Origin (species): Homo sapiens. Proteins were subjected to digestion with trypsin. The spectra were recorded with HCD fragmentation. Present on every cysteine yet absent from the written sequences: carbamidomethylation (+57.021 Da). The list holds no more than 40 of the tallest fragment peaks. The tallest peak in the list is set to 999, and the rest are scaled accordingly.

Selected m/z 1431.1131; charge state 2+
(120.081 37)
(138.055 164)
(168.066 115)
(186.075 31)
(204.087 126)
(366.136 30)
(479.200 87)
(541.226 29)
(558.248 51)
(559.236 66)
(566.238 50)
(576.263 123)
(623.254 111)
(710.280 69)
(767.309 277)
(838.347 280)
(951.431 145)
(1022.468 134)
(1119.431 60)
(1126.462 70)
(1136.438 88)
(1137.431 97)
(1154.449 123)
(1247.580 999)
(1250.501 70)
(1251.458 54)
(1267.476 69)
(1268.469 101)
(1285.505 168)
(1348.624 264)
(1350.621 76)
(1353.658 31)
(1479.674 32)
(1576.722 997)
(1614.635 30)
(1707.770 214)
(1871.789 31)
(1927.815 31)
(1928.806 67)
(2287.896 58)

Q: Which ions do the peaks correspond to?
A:
* 479.200 = y4
* 566.238 = y5 +S
* 623.254 = y6 +G
* 710.280 = y7 +S
* 767.309 = y8 +G
* 838.347 = y9 +A
* 951.431 = y10 +L
* 1022.468 = y11 +A
* 1247.580 = y14 +PGA
* 1348.624 = y15 +T
* 1479.674 = y16 +M
* 1576.722 = y17 +P
* 1707.770 = y18 +M
* 1927.815 = y20 +GY
* 576.263 = b6
* 1154.449 = b12
* 1285.505 = b13 +M
* 1614.635 = b16 +PMT
* 558.248 = b6-H2O
* 559.236 = b6-NH3
* 1136.438 = b12-H2O
* 1137.431 = b12-NH3
* 1267.476 = b13-H2O
* 1268.469 = b13-NH3
* 1126.462 = a12
* 1928.806 = y20 M+1

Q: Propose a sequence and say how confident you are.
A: SSSSNLGADDGYMPMTPGAALAGSGSGSCR
Estimated probability: 0.99

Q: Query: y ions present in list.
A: y4, y5, y6, y7, y8, y9, y10, y11, y14, y15, y16, y17, y18 and y20.